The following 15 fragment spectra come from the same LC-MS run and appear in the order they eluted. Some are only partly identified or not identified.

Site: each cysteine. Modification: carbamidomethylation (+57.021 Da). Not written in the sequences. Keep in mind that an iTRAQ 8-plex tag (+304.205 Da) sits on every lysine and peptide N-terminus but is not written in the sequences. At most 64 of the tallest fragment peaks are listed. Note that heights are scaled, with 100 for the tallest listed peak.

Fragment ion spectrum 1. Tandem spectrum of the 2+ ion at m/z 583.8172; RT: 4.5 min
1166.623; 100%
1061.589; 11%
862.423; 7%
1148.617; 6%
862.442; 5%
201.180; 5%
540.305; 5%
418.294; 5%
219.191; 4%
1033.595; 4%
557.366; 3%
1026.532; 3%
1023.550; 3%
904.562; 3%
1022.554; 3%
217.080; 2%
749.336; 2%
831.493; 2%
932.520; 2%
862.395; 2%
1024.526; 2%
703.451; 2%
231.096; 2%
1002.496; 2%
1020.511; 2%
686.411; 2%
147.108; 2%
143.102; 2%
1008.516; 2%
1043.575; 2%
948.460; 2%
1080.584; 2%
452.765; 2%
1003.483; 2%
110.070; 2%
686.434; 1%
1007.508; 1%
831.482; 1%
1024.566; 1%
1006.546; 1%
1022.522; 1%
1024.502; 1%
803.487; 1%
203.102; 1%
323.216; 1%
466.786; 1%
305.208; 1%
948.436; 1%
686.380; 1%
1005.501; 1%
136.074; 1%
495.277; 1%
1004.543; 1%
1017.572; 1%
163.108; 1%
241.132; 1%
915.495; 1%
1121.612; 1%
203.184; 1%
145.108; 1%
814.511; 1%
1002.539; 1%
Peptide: LREQTES (prob. 90%)
Chemical formula: C41[13C]7H83N14[15N]O18
Backbone bonds with an ion: 3 of 6
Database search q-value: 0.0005
Neutral mass: 1165.620 Da
What each peak is:
217.080 y2-H2O+
305.208 cleaved tag
418.294 b1+
557.366 b2-NH3+
686.411 b3-NH3+
749.336 y6+
831.493 b4+
1043.575 b6-H2O+
1061.589 b6+
1166.623 precursor+

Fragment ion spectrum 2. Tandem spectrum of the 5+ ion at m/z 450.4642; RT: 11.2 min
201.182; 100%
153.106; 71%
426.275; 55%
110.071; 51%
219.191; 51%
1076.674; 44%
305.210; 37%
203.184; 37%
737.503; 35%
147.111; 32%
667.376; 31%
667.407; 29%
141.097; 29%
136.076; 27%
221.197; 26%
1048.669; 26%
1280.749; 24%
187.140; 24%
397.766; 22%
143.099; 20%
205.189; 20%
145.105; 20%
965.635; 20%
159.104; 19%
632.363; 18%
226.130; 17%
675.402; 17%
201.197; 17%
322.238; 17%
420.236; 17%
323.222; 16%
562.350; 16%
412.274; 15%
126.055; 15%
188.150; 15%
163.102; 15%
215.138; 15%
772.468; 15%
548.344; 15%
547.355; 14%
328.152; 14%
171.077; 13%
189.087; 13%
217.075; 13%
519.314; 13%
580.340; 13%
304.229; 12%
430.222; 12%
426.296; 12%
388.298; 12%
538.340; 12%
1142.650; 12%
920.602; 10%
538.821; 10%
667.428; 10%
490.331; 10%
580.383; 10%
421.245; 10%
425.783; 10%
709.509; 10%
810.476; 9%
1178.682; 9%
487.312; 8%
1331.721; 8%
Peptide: KGGPQFGSTISEK (prob. 90%)
Chemical formula: C79[13C]21H166N25[15N]3O29
Backbone bonds with an ion: 6 of 12
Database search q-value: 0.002
Taxon: Arachis hypogaea
Neutral mass: 2247.285 Da
What each peak is:
305.210 cleaved tag
397.766 b2++
426.275 b3++
538.821 b5++
562.350 y2-H2O+
632.363 b7-NH3++
667.376 y3+
709.509 a1+
737.503 b1+
1076.674 b5+
1280.749 b7+

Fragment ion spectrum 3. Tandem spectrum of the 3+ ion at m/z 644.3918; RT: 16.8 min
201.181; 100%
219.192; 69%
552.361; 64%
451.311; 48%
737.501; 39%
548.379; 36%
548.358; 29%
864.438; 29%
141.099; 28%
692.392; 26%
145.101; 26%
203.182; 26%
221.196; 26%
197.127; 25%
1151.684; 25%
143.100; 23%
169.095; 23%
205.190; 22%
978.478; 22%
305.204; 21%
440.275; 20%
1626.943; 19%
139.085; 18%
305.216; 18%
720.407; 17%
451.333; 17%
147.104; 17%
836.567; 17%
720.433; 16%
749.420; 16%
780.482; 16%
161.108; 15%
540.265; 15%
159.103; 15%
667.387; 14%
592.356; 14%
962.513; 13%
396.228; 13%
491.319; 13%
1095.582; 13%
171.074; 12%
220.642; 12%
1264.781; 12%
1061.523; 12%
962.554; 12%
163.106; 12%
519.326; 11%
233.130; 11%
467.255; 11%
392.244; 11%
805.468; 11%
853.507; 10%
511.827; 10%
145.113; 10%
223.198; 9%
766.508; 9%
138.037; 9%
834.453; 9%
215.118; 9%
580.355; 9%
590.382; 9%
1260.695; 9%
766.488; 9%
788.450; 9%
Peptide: KVWEISEK (prob. 99%)
Chemical formula: C68[13C]21H147N20[15N]3O23
Backbone bonds with an ion: 7 of 7
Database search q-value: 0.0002
Neutral mass: 1930.154 Da
What each peak is:
451.311 y1+
511.827 b3++
580.355 y2+
667.387 y3+
737.501 b1+
780.482 y4+
836.567 b2+
1095.582 y6+
1151.684 b4+
1264.781 b5+

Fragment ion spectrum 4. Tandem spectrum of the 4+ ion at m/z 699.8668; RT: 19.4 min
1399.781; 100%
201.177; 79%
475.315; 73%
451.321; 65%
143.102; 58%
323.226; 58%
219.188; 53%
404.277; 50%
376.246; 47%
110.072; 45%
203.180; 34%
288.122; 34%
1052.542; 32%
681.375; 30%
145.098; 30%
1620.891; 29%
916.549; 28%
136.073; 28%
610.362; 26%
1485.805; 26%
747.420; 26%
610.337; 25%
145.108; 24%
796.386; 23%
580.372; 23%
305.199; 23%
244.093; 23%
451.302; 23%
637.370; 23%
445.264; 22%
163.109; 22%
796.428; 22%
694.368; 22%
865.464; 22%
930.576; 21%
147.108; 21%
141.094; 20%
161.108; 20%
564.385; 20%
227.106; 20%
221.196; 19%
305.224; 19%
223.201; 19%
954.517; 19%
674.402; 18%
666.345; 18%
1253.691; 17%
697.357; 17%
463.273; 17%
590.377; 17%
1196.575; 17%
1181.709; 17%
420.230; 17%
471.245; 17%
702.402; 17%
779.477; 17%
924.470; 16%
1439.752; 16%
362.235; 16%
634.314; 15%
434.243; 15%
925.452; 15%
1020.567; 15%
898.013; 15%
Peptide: ASFADQQMQVQENVHSQIK (prob. 99%)
Chemical formula: C106[13C]14H194N34[15N]2O38S
Backbone bonds with an ion: 11 of 18
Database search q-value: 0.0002
Neutral mass: 2795.438 Da
What each peak is:
110.072 Imm-H
376.246 b1+
445.264 b2-H2O+
451.321 y1+
463.273 b2+
610.362 b3+
681.375 b4+
779.477 y4+
796.428 b5+
916.549 y5+
924.470 b6+
1052.542 b7+
1485.805 y10+

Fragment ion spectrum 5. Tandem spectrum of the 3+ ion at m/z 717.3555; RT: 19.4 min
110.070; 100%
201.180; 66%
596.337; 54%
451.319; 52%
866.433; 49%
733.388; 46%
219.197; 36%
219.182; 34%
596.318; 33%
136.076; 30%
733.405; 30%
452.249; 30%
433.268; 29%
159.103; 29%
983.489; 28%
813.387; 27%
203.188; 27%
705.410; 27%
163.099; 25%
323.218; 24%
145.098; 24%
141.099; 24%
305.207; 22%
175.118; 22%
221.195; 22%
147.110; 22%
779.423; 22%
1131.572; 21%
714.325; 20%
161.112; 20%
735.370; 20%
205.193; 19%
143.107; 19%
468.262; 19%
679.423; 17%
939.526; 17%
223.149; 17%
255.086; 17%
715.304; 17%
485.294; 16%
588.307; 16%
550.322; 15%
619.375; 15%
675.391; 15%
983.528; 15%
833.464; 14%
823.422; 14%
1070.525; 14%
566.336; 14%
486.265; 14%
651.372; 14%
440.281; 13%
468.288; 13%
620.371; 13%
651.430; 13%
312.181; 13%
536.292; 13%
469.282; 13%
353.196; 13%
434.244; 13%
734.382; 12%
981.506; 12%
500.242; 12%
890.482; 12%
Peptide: QQSSMMAVGLVGESEHR (prob. 90%)
Chemical formula: C81[13C]7H148N27[15N]O30S2
Backbone bonds with an ion: 7 of 16
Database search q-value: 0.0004
Neutral mass: 2149.045 Da
What each peak is:
110.070 Imm-H
175.118 y1+
312.181 y2+
433.268 b1+
620.371 a3+
714.325 y6+
813.387 y7+
866.433 b5+
983.489 y9+

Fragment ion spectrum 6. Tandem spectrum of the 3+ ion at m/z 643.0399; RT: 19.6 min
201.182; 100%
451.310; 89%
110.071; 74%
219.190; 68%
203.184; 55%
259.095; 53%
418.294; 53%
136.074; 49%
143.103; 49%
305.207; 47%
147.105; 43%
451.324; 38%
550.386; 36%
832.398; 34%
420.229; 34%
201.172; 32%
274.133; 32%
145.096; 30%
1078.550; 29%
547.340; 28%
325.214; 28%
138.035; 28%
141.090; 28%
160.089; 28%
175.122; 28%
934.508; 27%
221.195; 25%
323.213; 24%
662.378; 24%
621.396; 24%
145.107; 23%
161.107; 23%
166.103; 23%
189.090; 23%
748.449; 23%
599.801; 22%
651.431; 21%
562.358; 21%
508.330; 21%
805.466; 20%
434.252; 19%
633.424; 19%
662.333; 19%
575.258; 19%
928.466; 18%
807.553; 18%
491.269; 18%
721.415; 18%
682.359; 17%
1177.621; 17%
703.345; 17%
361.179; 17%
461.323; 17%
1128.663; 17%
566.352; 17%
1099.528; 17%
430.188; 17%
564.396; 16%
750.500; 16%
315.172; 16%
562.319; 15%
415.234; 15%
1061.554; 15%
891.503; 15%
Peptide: ISGVSGEGSVVTVK (prob. 90%)
Chemical formula: C70[13C]14H147N21[15N]2O27
Backbone bonds with an ion: 10 of 13
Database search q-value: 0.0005
Neutral mass: 1926.098 Da
What each peak is:
418.294 b1+
451.324 y1+
550.386 y2+
562.358 b3+
633.424 y3-H2O+
651.431 y3+
748.449 b5+
750.500 y4+
805.466 b6+
934.508 b7+
1078.550 b9+
1177.621 b10+

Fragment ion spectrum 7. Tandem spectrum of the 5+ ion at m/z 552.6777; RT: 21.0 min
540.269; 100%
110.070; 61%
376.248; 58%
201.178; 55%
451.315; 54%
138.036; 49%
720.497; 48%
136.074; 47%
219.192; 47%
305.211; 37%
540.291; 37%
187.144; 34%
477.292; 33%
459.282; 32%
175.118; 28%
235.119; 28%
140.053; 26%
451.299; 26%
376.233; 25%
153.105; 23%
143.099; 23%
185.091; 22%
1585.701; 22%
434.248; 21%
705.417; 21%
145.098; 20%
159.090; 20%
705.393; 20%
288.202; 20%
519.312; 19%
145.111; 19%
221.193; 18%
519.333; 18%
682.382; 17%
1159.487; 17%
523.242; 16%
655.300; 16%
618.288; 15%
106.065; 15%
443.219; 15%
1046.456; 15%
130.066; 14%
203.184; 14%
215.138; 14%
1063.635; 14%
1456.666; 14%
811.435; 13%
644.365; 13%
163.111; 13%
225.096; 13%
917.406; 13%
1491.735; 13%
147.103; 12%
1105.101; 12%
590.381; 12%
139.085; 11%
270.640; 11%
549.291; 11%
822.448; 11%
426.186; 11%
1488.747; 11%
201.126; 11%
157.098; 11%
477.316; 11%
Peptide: ATIDPSATIEFRPNTADDPHMR (prob. 90%)
Chemical formula: C111[13C]7H187N34[15N]O39S
Backbone bonds with an ion: 10 of 21
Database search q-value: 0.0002
Taxon: Arachis hypogaea
Neutral mass: 2758.352 Da
What each peak is:
110.070 Imm-H
175.118 y1+
270.640 y4++
305.211 cleaved tag
376.248 b1+
426.186 y3-NH3+
443.219 y3+
459.282 b2-H2O+
477.292 b2+
523.242 y4-NH3+
540.269 y4+
590.381 b3+
655.300 y5+
705.417 b4+
1456.666 y12+
1585.701 y13+

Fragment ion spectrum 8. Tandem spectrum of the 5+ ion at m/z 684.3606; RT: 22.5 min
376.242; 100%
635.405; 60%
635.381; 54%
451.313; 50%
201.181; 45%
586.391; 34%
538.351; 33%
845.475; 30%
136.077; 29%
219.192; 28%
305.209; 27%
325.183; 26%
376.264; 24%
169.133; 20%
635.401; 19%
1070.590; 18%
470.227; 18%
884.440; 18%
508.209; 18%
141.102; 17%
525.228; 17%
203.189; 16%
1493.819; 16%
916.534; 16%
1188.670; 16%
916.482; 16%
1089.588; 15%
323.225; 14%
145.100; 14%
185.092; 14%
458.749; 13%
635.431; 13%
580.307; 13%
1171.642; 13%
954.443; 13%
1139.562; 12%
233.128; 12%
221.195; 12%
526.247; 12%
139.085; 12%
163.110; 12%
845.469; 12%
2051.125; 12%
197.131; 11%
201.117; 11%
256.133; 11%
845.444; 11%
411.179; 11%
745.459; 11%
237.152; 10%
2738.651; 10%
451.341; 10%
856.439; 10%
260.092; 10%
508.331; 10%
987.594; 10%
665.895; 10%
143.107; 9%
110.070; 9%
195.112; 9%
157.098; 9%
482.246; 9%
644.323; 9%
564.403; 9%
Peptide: APISGDAATTMPPESNPYVSPAPVQPSK (prob. 60%)
Neutral mass: 3416.767 Da
What each peak is:
136.077 Imm-Y
470.227 internal PISGD
525.228 internal PPESN
538.351 y2+
586.391 b3+
635.405 y3+
745.459 y4-H2O+
845.469 b6+
1070.590 b9-H2O+

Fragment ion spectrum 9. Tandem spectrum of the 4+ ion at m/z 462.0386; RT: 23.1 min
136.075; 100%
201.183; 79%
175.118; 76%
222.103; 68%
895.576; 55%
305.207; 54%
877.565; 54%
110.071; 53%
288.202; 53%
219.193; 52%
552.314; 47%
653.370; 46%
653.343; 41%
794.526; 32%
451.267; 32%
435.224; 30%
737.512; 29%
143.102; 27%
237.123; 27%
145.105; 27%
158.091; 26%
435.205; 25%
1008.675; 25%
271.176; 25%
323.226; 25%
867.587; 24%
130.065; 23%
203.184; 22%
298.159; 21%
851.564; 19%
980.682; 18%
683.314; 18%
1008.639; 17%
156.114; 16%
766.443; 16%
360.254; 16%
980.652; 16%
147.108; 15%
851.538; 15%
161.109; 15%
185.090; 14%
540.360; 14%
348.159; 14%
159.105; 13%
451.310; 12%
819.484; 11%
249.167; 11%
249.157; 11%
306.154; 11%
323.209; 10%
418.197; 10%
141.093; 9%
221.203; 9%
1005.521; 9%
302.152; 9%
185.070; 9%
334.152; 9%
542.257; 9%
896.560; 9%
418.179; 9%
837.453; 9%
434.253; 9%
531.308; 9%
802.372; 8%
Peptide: KGTIALTTYLR (prob. 99%)
Chemical formula: C70[13C]14H145N21[15N]2O22
Backbone bonds with an ion: 10 of 10
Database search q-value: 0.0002
Neutral mass: 1844.125 Da
What each peak is:
136.075 Imm-Y
158.091 y1-NH3+
175.118 y1+
271.176 y2-NH3+
288.202 y2+
451.267 y3+
540.360 b5++
552.314 y4+
653.370 y5+
737.512 b1+
766.443 y6+
794.526 b2+
819.484 y7-H2O+
867.587 a3+
877.565 b3-H2O+
895.576 b3+
1008.675 b4+

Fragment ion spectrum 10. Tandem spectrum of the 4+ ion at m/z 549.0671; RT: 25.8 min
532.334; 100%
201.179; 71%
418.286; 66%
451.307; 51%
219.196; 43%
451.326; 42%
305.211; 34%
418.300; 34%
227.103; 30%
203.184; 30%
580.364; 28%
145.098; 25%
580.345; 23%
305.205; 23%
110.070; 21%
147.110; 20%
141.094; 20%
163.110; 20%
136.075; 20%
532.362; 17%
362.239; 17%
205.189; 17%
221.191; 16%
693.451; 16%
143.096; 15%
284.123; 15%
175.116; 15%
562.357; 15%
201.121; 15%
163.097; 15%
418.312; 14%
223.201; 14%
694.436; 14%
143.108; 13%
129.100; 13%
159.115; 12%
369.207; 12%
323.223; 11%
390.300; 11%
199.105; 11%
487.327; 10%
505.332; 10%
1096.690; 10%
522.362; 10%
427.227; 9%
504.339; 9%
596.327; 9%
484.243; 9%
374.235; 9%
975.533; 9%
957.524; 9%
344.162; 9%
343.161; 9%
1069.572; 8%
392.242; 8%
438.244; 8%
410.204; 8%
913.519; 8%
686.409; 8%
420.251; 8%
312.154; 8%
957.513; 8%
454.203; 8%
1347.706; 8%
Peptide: INPTTSGPEISVLEK (prob. 90%)
Chemical formula: C83[13C]14H165N23[15N]2O31
Backbone bonds with an ion: 6 of 14
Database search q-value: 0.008
Neutral mass: 2192.239 Da
What each peak is:
343.161 internal TSGP
390.300 a1+
418.300 b1+
451.326 y1+
504.339 a2+
532.334 b2+
562.357 y2-H2O+
580.364 y2+
693.451 y3+
957.524 b7-H2O+
975.533 b7+

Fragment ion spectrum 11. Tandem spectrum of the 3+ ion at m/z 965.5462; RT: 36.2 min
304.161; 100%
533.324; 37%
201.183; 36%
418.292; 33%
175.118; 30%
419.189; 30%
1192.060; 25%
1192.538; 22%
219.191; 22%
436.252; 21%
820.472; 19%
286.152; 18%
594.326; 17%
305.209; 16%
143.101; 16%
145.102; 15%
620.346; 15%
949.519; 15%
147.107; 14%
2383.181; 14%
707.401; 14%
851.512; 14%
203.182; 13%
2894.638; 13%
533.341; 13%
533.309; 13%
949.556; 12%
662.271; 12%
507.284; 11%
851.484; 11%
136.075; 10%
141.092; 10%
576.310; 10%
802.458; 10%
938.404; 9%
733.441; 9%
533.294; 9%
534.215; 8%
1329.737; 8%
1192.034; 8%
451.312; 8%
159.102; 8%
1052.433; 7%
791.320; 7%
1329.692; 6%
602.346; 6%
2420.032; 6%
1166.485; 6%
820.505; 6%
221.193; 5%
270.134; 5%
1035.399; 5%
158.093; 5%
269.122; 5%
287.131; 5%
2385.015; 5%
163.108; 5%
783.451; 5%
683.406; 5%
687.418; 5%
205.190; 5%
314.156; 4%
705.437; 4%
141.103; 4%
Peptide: MASILEPSKPSFFPAMTK (prob. 90%)
Chemical formula: C112[13C]21H216N29[15N]3O34S2
Backbone bonds with an ion: 10 of 17
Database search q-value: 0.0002
Neutral mass: 2893.617 Da
What each peak is:
305.209 cleaved tag
436.252 b1+
451.312 y1+
507.284 b2+
576.310 b3-H2O+
594.326 b3+
683.406 y3+
707.401 b4+
783.451 b9++
802.458 b5-H2O+
820.505 b5+
851.484 y5+
949.519 b6+
1329.737 y9+

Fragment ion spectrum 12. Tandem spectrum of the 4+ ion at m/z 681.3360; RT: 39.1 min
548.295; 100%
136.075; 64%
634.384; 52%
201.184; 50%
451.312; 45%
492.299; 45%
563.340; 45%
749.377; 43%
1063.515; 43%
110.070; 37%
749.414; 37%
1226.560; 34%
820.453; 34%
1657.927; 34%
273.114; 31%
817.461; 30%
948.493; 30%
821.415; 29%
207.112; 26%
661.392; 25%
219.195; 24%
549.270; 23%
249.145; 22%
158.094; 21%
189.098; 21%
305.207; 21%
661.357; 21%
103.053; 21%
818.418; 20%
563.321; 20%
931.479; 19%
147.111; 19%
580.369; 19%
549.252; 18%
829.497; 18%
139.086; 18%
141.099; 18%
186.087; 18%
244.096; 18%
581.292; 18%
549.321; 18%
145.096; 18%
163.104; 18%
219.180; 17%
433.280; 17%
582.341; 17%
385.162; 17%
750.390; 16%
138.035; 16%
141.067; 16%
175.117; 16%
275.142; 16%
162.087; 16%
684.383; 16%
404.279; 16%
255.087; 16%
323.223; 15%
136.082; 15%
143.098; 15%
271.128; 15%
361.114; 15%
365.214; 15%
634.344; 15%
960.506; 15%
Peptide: QDISSFESGQIYDQADAAGFIR (prob. 90%)
Chemical formula: C112[13C]7H180N31[15N]O41
Backbone bonds with an ion: 8 of 21
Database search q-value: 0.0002
Neutral mass: 2721.315 Da
What each peak is:
136.075 Imm-Y
158.094 y1-NH3+
175.117 y1+
492.299 y4+
548.295 b2+
563.321 y5+
661.392 b3+
818.418 b5-NH3+
931.479 y9-NH3+
948.493 y9+
1063.515 y10+
1226.560 y11+

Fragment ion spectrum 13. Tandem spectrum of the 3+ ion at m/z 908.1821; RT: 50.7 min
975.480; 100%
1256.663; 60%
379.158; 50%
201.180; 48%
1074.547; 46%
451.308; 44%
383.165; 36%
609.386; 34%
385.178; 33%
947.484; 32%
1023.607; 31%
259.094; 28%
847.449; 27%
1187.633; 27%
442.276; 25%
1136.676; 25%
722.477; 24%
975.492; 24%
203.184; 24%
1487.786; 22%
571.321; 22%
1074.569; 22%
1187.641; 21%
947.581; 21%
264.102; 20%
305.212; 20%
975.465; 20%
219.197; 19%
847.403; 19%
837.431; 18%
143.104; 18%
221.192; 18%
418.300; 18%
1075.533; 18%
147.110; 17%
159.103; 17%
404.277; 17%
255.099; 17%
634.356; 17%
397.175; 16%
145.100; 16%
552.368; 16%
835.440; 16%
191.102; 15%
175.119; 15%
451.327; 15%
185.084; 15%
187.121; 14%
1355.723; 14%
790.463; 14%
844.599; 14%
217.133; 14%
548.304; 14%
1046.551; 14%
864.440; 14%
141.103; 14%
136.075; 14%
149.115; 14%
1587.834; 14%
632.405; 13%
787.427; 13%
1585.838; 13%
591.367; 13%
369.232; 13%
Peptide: HEFEQVLSVNVIGPFLGTK (prob. 99%)
Chemical formula: C112[13C]14H200N30[15N]2O34
Backbone bonds with an ion: 12 of 18
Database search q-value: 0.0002
Neutral mass: 2721.524 Da
What each peak is:
305.212 cleaved tag
442.276 b1+
451.327 y1+
552.368 y2+
571.321 b2+
591.367 y3-H2O+
609.386 y3+
722.477 y4+
947.484 a5+
975.480 b5+
1023.607 y7+
1074.547 b6+
1136.676 y8+
1187.633 b7+
1256.663 b8-H2O+
1355.723 b9-H2O+
1487.786 b10+

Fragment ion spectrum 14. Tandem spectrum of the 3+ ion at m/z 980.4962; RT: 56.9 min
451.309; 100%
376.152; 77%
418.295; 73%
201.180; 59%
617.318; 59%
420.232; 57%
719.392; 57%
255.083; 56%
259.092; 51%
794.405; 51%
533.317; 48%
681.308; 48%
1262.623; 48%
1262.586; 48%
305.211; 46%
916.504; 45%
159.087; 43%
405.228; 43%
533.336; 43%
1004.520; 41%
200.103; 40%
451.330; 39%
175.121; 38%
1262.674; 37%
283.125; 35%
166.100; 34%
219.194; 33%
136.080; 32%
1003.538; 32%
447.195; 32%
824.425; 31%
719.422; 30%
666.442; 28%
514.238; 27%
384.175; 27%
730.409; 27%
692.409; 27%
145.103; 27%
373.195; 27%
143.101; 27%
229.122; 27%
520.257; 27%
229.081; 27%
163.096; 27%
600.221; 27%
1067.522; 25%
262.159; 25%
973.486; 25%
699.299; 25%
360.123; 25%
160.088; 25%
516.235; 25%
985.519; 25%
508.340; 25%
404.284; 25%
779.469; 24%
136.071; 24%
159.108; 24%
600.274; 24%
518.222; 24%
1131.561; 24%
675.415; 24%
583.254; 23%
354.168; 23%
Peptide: DIWPSTEEIAQAVQSSVLPDM(ox)FR (prob. 90%)
Chemical formula: C123[13C]7H203N32[15N]O42S
Backbone bonds with an ion: 8 of 22
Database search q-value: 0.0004
Neutral mass: 2938.467 Da
What each peak is:
175.121 y1+
305.211 cleaved tag
420.232 b1+
533.317 b2+
681.308 y5+
719.392 b3+
1004.520 b6+
1067.522 y9+
1262.623 b8+

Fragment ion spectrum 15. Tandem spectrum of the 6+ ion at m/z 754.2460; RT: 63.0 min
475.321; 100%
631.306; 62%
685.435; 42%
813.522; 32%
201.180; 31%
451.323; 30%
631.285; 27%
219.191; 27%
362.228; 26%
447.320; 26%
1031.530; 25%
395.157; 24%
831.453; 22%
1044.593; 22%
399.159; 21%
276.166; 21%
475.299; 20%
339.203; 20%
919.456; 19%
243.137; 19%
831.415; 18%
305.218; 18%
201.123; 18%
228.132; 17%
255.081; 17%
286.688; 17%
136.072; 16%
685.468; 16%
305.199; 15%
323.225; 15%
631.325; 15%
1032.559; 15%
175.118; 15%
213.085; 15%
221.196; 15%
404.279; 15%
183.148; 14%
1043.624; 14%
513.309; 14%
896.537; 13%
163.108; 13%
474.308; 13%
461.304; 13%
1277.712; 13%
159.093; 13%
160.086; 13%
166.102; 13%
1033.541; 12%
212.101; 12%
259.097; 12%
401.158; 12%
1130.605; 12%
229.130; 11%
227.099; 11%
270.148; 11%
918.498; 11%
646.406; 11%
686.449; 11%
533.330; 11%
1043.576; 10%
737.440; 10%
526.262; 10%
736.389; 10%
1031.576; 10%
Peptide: GLPIQTEIASLQSSLEDTDKDSILNLVLSSLPEETR (prob. 90%)
Chemical formula: C182[13C]14H331N49[15N]2O69
Backbone bonds with an ion: 11 of 35
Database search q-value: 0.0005
Neutral mass: 4519.432 Da
What each peak is:
175.118 y1+
276.166 y2+
339.203 internal PIQ
362.228 b1+
447.320 a2+
475.321 b2+
631.306 y5+
685.468 b4+
813.522 b5+
831.415 y7+
896.537 b6-H2O+
1031.530 y9+
1043.624 b7+
1130.605 y10+

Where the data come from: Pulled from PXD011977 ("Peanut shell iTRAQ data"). Taxon: Arachis hypogaea. Sample conditions: run type: fraction series; material: shell; extract: high-pH reversed-phase peptide fraction; itraq channels: mixed treatment conditions. For digestion, trypsin was used. The instrument used was TripleTOF 5600.